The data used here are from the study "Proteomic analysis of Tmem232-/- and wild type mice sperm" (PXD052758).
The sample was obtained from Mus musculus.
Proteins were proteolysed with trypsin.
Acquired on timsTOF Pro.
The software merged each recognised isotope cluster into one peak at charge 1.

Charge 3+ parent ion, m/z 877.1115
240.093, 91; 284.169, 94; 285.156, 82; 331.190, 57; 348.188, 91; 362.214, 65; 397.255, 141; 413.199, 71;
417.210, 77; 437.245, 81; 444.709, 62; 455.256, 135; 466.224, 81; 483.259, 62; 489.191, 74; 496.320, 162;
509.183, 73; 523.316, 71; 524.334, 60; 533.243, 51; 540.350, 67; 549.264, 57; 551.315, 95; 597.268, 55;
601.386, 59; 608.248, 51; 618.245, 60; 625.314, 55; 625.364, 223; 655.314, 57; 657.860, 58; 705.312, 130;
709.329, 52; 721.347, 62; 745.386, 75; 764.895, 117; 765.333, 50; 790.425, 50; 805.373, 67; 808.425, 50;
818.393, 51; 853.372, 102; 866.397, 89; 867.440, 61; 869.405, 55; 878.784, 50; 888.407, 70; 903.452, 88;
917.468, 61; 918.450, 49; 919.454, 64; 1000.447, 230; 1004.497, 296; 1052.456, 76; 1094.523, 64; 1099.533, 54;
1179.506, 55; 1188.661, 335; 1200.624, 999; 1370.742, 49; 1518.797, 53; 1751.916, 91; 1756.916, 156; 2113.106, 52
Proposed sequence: FVTYSSGEQLFGLPVTDYEVLHK [90%]
Monoisotopic mass: 2628.3112 Da
Bonds covered: 9 of 22
Taxon: Mus musculus
Measured neutral mass: 2628.313 Da
Residues the ladder does not order: F1-T3, Y4-F11, G12-L13, P14-V15, D17-Y18, H22-K23
Ions assigned: y2 (284.169); b3 (348.188); y3 (397.255); internal PVTD (413.199); y4 (496.320); internal TDYE (509.183); y5 (625.364); b8-H2O (853.372); y7 (903.452); y8 (1004.497); b10-H2O (1094.523); y10 (1200.624); y12 (1370.742)